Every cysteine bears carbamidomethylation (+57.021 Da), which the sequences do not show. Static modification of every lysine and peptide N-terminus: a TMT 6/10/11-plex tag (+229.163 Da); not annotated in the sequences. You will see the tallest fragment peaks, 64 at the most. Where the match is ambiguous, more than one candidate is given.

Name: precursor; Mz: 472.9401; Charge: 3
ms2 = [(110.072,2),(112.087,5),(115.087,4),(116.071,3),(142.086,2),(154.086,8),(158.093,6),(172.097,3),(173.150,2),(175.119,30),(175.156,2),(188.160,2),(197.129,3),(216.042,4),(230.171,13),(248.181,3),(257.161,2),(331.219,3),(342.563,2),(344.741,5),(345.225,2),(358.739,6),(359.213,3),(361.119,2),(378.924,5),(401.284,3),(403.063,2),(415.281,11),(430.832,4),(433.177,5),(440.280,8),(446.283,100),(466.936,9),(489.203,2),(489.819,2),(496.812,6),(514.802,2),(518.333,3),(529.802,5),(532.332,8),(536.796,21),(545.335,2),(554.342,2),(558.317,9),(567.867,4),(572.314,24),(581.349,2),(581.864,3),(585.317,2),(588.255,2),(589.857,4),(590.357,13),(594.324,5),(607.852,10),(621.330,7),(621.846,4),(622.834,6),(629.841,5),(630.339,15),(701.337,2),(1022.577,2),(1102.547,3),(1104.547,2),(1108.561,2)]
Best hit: EKIY[+79.9663]AVR
Confidence: secure, 99%
Modified residues: phosphorylation on Y4 | Chemical formula: C56[13C]8H108N13[15N]2O18P | Calculated monoisotopic mass: 1415.7943 Da | Backbone bonds with an ion: 6 of 6 | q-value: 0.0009
Annotated peaks: 175.119 (y1), 572.314 (b5++), 536.796 (b4++), 230.171 (tag ion), 415.281 (b3++), 466.936 (parent-H2O+++), 440.280 (parent-H3PO4+++), 158.093 (y1-NH3), 358.739 (b2++), 529.802 (y6++), 112.087 (R-NH3 immonium), 216.042 (Y(ph) immonium), 621.846 (b6++), 331.219 (a1), 359.213 (b1), 588.255 (y4), 701.337 (y5), 257.161 (y2-NH3), 345.225 (y3)

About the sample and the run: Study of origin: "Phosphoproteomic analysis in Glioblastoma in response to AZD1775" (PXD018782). Organism(s): Homo sapiens. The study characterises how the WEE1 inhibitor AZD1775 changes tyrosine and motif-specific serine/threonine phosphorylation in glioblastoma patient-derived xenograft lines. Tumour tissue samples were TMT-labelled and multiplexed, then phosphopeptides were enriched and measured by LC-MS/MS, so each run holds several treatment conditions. Conditions of this sample: strain: patient-derived xenograft line GBM22; material: glioblastoma xenograft tumour tissue; health: glioblastoma; method: TMT6plex labelling. The protease here was trypsin. Fragmentation method: HCD.